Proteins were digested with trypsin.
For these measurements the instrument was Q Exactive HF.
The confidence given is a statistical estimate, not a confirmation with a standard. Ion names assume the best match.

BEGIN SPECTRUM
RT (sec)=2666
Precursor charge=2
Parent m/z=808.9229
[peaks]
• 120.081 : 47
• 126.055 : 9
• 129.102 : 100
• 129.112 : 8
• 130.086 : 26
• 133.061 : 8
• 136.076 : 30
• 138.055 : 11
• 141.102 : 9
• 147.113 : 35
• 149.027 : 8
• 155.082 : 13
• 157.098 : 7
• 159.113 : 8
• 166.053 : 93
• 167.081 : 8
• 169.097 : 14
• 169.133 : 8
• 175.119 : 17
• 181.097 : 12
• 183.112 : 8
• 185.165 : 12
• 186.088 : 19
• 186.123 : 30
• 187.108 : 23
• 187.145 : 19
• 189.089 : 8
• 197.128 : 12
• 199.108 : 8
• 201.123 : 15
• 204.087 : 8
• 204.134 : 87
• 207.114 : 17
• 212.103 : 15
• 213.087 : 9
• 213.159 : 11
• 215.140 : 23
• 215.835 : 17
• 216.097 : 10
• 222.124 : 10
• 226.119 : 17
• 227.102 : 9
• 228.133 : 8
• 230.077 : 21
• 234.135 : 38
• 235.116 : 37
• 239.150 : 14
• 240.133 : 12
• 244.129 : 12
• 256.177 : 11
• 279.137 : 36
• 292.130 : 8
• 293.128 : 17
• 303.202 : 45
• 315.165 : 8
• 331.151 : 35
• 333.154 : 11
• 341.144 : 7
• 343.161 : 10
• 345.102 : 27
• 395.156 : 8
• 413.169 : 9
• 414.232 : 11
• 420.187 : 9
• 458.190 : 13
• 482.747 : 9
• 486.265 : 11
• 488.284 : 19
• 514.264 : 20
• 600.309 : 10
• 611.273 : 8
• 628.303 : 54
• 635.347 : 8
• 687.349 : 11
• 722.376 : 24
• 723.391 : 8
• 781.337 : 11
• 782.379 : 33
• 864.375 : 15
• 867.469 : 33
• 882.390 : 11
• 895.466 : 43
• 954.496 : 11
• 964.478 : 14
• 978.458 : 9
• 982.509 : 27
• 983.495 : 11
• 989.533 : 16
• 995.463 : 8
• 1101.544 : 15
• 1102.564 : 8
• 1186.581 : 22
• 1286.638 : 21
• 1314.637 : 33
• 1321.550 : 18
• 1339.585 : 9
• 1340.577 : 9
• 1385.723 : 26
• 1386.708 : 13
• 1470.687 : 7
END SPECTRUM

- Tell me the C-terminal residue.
  Lysine [K].

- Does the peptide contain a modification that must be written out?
  No reportable modification.

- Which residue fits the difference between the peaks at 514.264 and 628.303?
  Measured gap 114.039 versus residue mass 114.043: a match to asparagine (N).

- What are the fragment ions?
  - 129.102: y1-H2O
- 204.134: y2
- 628.303: b5
- 120.081: immonium F
- 303.202: y3
- 895.466: b8
- 147.113: y1
- 782.379: b7
- 1314.637: b12
- 867.469: a8
- 186.123: y2-H2O
- 982.509: b9
- 130.086: y1-NH3
- 722.376: y7
- 187.108: y2-NH3
- 1186.581: b11
- 514.264: b4
- 488.284: y5
- 989.533: y10
- 239.150: b2-NH3
- 964.478: b9-H2O
- 486.265: y10-H2O^2+
- 954.496: a9
- 414.232: y4-NH3
- 333.154: int(FGQ)
- 256.177: b2
- 600.309: a5
- 420.187: int(SFGQ)
- 482.747: b9-H2O^2+
- 611.273: b5-NH3
- 292.130: int(SFG)
- 129.112: immonium R
- 635.347: y6
- 341.144: int(ENP)

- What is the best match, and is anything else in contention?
  VREENPGISFGQVGK (confidence 99%)

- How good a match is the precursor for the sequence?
  Referenced to the computed m/z of 808.9232, the error is -0.4 ppm.

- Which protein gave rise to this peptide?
  Non-histone chromosomal protein 6 (nhp6, Q4WY33, Aspergillus fumigatus), residues 43 to 57; it is shared, with other genes numbering 4.

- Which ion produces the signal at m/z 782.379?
  It is b7 at m/z 782.379: the first 7 residues (VREENPG), charge 1+.

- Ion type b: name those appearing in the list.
  b2, b4, b5, b7, b8, b9, b11 and b12.